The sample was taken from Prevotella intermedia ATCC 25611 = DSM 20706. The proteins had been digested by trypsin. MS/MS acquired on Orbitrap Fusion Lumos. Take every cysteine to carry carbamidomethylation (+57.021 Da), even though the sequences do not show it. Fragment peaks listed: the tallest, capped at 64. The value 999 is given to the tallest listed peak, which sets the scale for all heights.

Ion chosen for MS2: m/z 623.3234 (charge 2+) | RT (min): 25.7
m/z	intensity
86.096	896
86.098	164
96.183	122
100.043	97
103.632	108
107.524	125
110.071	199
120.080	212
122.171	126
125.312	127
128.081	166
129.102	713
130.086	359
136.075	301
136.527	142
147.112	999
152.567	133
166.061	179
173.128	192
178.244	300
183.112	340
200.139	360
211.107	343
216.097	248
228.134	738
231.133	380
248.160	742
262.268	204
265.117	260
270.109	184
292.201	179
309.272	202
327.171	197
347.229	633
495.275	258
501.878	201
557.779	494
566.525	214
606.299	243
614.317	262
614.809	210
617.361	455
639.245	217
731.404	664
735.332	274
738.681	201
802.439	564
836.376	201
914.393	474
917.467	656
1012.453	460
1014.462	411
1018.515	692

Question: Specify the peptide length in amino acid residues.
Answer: Its length is 12 residues.

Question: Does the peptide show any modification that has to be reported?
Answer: No, there is none to report.

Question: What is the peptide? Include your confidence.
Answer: LNTDANGNVSIK
Est. probability: 99%

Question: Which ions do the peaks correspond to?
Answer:
86.096	immonium L/I
129.102	y1-H2O
130.086	y1-NH3
147.112	y1
200.139	a2
211.107	b2-NH3
216.097	internal NT
228.134	b2
347.229	y3
557.779	y11-H2O^2
614.317	p-H2O^2
614.809	p-NH3^2
617.361	y6
731.404	y7
802.439	y8
917.467	y9
1018.515	y10

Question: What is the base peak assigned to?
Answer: m/z 147.112 = y1; the last residue (K), charge 1+.

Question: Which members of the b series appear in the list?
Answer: b2.

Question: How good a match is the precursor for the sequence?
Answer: m/z (calc) = 623.3253; error = -3.1 ppm.

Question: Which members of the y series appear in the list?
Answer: y1, y3, y6, y7, y8, y9 and y10.